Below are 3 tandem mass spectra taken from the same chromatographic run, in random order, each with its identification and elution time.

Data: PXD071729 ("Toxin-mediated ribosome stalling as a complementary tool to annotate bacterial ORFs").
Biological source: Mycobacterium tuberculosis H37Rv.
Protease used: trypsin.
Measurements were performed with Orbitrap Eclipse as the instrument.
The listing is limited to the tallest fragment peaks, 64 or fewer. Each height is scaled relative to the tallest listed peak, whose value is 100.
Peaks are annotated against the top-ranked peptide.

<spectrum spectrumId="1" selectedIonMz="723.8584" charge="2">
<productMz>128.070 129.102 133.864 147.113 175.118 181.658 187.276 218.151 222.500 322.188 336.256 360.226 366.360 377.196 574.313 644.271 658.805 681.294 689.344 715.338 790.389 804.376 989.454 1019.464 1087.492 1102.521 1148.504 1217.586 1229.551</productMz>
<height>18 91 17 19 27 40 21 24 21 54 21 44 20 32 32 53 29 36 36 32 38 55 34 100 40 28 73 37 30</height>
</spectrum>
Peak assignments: y1 +K = 147.113; y2 +A = 218.151; y4 +AA = 360.226; y6 +VD = 574.313; y7 +D = 689.344; y8 +N(+0.98) = 804.376; y10 +NA = 989.454; y11 +L = 1102.521; y12 +D = 1217.586; b10 = 1087.492; b12 +AA = 1229.551; y1-H2O = 129.102; parent-NH3++ = 715.338
Interpretation: KTDLNAN(+0.98)DVDAAAK
Match confidence: secure, 98%
Elution time: 34.8 minutes

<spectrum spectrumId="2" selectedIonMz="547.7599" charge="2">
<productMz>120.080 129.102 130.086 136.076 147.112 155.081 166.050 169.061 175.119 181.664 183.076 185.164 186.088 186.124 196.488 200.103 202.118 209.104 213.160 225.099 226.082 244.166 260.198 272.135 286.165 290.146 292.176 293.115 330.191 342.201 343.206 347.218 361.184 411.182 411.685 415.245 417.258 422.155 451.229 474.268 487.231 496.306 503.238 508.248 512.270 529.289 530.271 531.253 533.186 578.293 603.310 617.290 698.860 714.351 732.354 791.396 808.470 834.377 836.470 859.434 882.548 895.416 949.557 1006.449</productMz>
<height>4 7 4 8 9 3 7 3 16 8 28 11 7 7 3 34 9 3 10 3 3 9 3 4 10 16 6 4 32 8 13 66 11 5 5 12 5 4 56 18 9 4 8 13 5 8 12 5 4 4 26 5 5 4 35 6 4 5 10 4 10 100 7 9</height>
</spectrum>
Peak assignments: y1 +R = 175.119; y2 +N(+0.98) = 290.146; y3 +A = 361.184; y4 +I = 474.268; y5 +E = 603.310; y6 +E = 732.354; y7 +Y = 895.416; b2 +AQ = 200.103; y2-H2O = 272.135; y8-NH3 = 1006.449; y8-H2O++ = 503.238; b2-NH3 = 183.076; internal YE = 293.115; internal YEE = 422.155; imm Y = 136.076
Interpretation: AQYEEIAN(+0.98)R
Match confidence: secure, 99%
Elution time: 37.9 minutes

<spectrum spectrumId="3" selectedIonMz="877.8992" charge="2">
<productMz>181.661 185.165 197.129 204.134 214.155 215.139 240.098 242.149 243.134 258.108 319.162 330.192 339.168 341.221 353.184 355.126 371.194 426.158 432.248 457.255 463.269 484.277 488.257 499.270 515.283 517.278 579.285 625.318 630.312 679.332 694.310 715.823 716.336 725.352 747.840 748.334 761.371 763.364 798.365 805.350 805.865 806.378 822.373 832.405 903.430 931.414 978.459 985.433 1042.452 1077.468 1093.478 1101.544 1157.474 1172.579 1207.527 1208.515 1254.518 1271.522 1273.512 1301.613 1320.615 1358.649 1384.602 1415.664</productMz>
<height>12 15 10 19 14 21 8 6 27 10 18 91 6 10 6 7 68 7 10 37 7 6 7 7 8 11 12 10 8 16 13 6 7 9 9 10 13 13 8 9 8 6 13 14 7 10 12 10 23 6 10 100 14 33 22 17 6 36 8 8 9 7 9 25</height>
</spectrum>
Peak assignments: y2 +GK = 204.134; y3 +N(+0.98) = 319.162; y4 +L = 432.248; y5 +M(+15.99) = 579.285; y6 +D = 694.310; y7 +Q = 822.373; y8 +Y = 985.433; y9 +G = 1042.452; y10 +D = 1157.474; y11 +N = 1271.522; y12 +I = 1384.602; b2 +LE = 243.134; b3 +Q = 371.194; b4 +I = 484.277; y5-CH4SO = 515.283; y6-CH4SO = 630.312; y7-NH3 = 805.350; y9-CH4SO = 978.459; y10-CH4SO = 1093.478; y11-CH4SO = 1207.527; y12-CH4SO = 1320.615; y13-H2O++ = 747.840; b3-H2O = 353.184; a2 = 215.139
Interpretation: LEQINDGYQDM(+15.99)LN(+0.98)GK
Match confidence: secure, 99%
Elution time: 61.3 minutes